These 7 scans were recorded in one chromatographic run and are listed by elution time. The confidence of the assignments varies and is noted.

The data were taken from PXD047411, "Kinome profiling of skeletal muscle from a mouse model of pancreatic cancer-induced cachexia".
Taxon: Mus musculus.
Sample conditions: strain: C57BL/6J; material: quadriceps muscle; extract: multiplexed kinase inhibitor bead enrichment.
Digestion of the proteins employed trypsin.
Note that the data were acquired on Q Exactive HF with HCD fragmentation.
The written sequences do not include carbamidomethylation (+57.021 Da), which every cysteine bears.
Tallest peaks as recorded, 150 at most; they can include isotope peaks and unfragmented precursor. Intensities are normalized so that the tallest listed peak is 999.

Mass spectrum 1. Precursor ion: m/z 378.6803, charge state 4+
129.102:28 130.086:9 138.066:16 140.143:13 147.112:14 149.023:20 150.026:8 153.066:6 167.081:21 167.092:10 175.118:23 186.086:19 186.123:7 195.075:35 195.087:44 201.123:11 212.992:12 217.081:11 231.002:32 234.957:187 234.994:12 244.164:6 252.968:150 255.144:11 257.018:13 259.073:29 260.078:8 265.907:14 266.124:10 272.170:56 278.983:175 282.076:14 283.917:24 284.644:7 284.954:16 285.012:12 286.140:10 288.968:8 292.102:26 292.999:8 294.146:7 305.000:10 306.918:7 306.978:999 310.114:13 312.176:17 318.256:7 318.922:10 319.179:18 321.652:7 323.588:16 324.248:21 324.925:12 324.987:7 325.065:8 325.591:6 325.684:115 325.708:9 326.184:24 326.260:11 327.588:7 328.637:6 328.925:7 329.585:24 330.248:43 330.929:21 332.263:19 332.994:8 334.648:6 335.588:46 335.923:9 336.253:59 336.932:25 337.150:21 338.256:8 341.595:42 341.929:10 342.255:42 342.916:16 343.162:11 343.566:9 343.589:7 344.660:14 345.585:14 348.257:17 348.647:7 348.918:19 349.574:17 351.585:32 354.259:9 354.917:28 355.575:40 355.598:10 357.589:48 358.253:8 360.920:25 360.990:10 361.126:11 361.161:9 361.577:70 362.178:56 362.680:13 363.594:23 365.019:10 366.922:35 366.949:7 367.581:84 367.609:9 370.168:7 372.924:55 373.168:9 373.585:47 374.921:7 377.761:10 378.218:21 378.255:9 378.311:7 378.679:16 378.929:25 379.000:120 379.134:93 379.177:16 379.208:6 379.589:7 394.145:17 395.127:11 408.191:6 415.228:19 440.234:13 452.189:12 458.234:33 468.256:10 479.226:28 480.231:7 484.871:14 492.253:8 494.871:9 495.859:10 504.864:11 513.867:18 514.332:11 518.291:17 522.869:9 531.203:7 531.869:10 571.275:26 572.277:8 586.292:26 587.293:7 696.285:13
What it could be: no peptide assigned
Precursor neutral mass: 1510.692 Da

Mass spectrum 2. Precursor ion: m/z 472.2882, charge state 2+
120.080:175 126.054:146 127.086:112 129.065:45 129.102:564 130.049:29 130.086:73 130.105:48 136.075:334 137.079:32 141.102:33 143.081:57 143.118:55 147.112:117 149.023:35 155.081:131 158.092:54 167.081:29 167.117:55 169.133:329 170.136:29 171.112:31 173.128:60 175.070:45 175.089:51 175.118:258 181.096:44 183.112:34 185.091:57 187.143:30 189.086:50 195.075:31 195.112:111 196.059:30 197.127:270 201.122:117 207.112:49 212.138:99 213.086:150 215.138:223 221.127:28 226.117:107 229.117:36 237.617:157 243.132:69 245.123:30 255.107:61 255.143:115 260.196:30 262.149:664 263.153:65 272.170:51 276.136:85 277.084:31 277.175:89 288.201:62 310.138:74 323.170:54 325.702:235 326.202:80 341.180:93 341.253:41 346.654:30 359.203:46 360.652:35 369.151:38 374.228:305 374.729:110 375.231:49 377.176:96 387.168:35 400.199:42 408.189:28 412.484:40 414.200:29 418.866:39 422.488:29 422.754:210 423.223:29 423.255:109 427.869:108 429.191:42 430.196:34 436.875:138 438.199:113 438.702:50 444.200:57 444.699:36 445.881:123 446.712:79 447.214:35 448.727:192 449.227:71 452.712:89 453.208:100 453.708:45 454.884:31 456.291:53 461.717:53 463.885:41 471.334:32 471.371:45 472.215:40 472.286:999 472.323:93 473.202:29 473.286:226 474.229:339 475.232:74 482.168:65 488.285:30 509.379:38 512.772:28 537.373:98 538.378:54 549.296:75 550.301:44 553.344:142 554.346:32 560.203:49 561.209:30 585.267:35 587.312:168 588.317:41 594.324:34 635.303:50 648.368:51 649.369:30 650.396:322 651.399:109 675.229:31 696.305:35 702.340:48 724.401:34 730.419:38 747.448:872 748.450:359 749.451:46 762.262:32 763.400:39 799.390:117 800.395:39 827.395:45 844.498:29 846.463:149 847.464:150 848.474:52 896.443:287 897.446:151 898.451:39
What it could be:
1) VPPPPPIAR [85%]
Modifications: none | Precursor neutral mass: 942.562 Da
Assigned peaks:
y1-NH3+ 158.09
a2+ 169.13
a2+ isotope 170.14
y1+ 175.12
b2+ 197.13
y5++ 277.18
y6++ 325.70
y6++ isotope 326.20
y7++ 374.23
y7++ isotope 374.73
y7++ 2nd isotope 375.23
y8++ 422.75
y8++ isotope 423.26
y4+ 456.29
p++ 472.29
b5+ 488.29
y5+ 553.34
y5+ isotope 554.35
y6+ 650.40
y6+ isotope 651.40
y7-NH3+ 730.42
y7+ 747.45
y7+ isotope 748.45
y7+ 2nd isotope 749.45
y8+ 844.50
Probable co-eluting peptide: LEM(+15.99)KPPDIPDSR, charge 3, m/z 471.91; its peaks: b2+ 243.13, y2+ 262.15, y3+ 377.18, y4+ 474.23, y5+ 587.31, y6+ 702.34, y7+ 799.39, b7+ 827.40, y8+ 896.44

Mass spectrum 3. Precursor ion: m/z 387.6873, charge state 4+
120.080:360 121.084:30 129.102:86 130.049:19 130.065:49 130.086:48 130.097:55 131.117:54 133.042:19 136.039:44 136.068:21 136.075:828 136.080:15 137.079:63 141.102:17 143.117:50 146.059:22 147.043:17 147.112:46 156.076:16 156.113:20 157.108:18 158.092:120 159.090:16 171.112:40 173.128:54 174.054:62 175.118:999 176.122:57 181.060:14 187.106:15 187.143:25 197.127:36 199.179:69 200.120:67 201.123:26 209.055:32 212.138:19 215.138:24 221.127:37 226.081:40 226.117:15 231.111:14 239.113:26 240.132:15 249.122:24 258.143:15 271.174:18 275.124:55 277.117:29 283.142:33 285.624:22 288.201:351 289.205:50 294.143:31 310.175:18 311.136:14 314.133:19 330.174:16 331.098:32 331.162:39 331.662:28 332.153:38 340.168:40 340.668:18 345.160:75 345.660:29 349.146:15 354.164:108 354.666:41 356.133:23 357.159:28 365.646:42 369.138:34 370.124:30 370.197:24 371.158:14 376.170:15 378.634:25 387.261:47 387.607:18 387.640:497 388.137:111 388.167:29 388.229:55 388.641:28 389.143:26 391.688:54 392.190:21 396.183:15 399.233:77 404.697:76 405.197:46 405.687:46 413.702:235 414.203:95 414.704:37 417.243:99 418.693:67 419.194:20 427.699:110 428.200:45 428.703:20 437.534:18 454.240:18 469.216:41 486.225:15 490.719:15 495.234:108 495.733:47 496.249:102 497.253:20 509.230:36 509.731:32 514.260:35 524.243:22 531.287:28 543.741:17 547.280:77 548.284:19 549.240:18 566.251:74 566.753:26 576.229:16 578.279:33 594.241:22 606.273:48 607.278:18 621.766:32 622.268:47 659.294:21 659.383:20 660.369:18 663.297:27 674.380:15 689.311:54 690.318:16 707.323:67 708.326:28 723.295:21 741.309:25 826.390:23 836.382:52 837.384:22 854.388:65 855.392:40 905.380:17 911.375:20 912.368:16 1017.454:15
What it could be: unassigned
Precursor neutral mass: 1546.720 Da

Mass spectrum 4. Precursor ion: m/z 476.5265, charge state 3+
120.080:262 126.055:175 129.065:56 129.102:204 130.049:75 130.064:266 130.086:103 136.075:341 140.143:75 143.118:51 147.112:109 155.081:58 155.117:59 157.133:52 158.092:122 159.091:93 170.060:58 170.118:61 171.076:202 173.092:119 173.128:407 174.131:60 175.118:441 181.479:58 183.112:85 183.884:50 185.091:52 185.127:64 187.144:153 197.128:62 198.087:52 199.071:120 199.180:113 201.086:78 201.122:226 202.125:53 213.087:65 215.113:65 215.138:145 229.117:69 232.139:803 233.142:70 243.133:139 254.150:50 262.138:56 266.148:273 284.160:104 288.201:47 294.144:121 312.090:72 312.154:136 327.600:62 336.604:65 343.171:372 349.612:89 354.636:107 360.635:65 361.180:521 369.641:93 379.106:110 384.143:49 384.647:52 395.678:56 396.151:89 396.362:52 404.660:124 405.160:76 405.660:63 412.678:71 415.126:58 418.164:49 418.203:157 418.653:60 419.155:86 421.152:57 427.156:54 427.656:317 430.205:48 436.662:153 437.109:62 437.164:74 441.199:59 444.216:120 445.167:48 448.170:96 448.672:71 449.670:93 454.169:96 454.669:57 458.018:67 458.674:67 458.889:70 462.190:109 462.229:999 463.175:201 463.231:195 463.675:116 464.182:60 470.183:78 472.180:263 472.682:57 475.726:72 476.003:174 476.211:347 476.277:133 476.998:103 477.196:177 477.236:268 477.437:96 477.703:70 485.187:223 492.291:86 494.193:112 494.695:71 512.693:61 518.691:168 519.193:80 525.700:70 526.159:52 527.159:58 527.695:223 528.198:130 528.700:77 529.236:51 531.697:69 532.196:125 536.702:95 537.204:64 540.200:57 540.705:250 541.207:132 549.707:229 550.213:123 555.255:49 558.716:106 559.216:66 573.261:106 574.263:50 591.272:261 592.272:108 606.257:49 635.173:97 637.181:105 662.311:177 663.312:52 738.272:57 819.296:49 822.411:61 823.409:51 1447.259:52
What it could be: no confident match
Precursor neutral mass: 1426.558 Da

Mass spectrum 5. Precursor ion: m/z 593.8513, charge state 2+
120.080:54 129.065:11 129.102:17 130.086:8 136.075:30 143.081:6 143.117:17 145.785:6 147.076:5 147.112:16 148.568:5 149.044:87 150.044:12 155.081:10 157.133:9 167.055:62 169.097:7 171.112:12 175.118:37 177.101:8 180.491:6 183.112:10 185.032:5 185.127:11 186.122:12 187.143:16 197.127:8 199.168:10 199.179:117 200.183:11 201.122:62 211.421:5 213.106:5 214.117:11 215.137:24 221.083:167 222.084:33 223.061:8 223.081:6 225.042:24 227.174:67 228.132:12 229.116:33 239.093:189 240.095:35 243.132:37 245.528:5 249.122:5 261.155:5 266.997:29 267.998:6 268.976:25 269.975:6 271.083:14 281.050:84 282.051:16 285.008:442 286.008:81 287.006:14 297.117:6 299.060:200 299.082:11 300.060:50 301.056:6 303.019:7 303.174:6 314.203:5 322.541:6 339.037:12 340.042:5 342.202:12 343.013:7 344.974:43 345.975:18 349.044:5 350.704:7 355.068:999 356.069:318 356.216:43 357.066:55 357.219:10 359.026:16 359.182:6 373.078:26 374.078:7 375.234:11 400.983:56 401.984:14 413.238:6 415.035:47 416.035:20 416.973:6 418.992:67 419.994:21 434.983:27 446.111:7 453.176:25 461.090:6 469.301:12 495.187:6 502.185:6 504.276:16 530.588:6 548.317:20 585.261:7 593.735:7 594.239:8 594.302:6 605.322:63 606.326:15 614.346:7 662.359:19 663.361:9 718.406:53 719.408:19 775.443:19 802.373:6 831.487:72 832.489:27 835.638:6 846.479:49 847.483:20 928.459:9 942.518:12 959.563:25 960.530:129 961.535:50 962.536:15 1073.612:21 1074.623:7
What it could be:
1) LIANLNM(+15.99)LLR [80%]
Precursor neutral mass: 1185.688 Da
Assigned peaks:
y1+ 175.12
a2+ 199.18
a2+ isotope 200.18
b2+ 227.17
y4+ 548.32
y5+ 662.36
y5+ isotope 663.36
y6+ 775.44
y8+ 960.53
y8+ isotope 961.54
y8+ 2nd isotope 962.54
y9+ 1073.61
y9+ isotope 1074.62

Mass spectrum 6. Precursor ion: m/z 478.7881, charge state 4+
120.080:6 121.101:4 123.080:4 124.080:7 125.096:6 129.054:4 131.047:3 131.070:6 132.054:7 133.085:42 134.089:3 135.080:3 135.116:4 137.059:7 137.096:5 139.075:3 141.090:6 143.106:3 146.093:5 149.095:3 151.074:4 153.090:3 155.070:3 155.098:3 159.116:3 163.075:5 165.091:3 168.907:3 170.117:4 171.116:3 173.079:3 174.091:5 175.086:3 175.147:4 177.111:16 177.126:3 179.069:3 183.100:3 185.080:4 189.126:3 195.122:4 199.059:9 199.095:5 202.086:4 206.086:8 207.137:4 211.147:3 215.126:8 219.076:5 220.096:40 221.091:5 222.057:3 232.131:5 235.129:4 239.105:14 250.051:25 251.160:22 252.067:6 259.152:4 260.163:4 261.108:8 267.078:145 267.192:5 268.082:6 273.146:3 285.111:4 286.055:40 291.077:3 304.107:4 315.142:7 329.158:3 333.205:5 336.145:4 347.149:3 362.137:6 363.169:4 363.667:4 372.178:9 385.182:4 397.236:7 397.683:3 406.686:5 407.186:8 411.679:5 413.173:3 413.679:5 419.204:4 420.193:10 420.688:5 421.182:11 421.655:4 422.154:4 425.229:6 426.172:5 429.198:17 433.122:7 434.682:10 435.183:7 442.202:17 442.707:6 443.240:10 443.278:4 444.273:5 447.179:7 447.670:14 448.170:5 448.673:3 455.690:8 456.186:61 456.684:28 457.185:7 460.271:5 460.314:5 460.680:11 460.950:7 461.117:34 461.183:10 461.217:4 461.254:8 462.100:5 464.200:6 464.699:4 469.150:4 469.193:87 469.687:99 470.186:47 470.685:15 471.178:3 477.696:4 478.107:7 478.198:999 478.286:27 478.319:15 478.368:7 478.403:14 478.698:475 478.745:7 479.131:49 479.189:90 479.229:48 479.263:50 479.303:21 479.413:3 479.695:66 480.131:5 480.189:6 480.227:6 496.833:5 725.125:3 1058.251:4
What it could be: unidentified
Precursor neutral mass: 1911.123 Da

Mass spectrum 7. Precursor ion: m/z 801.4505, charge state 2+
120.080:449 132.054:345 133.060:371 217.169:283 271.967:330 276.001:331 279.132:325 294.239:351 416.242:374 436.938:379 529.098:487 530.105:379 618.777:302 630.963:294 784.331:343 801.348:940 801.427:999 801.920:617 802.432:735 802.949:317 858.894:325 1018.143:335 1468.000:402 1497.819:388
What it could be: unknown
Precursor neutral mass: 1600.886 Da